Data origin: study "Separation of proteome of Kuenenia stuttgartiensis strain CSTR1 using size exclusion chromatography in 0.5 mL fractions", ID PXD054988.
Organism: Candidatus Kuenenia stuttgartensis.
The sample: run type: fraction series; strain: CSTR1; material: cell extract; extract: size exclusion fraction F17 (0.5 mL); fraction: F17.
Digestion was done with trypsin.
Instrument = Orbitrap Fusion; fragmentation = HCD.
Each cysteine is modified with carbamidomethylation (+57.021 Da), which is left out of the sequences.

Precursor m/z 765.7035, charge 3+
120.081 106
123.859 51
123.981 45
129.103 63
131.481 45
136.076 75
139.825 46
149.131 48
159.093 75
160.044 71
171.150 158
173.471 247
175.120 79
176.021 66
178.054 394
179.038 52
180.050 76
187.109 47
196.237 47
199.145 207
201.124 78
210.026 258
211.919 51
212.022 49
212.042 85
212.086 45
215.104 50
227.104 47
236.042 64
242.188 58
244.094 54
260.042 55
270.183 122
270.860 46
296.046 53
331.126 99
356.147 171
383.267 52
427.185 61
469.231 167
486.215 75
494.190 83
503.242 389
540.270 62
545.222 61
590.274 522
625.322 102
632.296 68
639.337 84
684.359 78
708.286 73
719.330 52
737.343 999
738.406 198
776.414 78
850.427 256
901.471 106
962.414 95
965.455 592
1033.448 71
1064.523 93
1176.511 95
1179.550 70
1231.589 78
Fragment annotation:
- y1, 175.120
- y4, 503.242
- y5, 590.274
- y6, 737.343
- y7, 850.427
- y8, 965.455
- y9, 1064.523
- y10, 1179.550
- b2, 199.145
- b3, 270.183
- b6, 625.322
- b7, 738.406
- b8, 901.471
- b11, 1231.589
- y4-NH3, 486.215
- y6-H2O, 719.330
- a2, 171.150
- a3, 242.188
- int DV-CO, 187.109
- int DV, 215.104
- int PE, 227.104
- int QD, 244.094
- int SQD, 331.126
- int PEE, 356.147
- int APEE, 427.185
- int PEEI, 469.231
- int YSQD, 494.190
- int PEEIY, 632.296
- immonium F, 120.081
- immonium Y, 136.076
Leading candidate: VVAPEEIYSQDVDIFSPCAR
Certainty: 99%
Next best: -
Calculated mass: 2294.0889 Da
Precursor neutral mass: 2294.089 Da
Residues the ladder does not order: P4-E6, S9-Q10, P17-A19